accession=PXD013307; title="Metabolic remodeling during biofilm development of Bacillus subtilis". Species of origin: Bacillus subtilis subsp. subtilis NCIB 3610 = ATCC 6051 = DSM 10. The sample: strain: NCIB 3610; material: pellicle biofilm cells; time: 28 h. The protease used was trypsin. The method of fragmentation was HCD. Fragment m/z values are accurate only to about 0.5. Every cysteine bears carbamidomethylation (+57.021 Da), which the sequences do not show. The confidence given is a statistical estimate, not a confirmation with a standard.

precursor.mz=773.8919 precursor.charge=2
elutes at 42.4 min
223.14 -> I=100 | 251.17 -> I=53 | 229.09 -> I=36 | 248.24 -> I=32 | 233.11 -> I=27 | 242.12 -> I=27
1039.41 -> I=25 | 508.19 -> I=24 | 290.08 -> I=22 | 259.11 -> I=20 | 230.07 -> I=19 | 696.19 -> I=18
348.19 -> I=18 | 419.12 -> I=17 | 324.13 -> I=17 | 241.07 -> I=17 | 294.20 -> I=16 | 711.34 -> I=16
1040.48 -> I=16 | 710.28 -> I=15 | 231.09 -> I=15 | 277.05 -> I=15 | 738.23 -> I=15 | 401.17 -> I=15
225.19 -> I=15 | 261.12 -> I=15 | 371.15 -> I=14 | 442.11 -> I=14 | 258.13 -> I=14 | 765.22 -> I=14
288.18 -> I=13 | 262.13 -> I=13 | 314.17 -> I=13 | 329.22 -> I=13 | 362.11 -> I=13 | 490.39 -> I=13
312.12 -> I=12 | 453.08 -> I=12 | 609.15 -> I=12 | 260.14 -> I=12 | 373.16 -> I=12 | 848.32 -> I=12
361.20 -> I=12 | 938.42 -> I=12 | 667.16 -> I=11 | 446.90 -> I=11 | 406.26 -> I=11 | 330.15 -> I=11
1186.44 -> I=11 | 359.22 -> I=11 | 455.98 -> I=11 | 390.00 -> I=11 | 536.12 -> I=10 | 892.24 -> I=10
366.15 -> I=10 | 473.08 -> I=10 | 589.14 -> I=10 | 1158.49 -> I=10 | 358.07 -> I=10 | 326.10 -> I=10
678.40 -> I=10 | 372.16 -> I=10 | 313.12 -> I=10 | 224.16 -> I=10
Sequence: HIDNESITEFLTK
Estimated confidence: very high, 99%
Modifications: none
Mass error: +1.1 ppm
Explained intensity: 36%
Bonds covered: 8 of 12
Source protein: Uncharacterized membrane protein YobI (yobI, O34784)
Stretches of unproven order: H1-I2, N4-E5, T8-E9, T12-K13
Matched peaks: 223.14 (a2), 233.11 (b2-H2O), 248.24 (y2), 251.17 (b2), 348.19 (b3-H2O), 361.20 (y3), 366.15 (b3), 508.19 (y4), 609.15 (b5), 696.19 (b6), 738.23 (y6), 938.42 (y8), 1039.41 (b9), 1040.48 (b9 M+1), 1186.44 (b10)